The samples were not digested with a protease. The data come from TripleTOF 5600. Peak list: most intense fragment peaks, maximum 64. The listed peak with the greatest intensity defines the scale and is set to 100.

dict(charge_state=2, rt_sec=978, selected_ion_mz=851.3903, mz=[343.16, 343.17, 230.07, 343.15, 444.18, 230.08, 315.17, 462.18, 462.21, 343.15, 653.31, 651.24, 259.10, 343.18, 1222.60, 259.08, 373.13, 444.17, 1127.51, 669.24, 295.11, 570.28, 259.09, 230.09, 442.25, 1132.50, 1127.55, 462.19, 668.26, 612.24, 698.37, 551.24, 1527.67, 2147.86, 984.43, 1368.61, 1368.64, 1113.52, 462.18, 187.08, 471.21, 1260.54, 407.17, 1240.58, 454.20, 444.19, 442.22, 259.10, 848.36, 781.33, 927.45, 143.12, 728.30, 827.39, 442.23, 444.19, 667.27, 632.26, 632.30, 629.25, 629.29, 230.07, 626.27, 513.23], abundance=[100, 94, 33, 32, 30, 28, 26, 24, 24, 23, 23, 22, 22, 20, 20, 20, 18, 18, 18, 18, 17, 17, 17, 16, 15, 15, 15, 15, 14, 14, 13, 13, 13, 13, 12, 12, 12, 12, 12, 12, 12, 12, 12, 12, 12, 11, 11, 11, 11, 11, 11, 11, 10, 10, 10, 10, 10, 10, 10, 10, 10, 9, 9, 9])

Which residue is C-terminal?
E, that is, glutamate.

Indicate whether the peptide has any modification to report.
No modification to report.

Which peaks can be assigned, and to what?
mz,ion
230.08,b2
259.09,y2-H2O
315.17,a3
343.16,b3
373.13,EDQ internal
442.23,b4
444.17,y4-H2O
444.18,AEDQ internal
462.18,y4
570.28,b5
632.30,y6
827.39,b8
1127.51,b11
1132.50,y11
1222.60,b12-H2O
1240.58,b12
1260.54,y12
1368.64,b13

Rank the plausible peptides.
NDIVQGAEDQGIQGEE
Match confidence: 0.99

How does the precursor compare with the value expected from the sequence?
The mass error is +10.0 ppm, as the calculated m/z is 851.3817.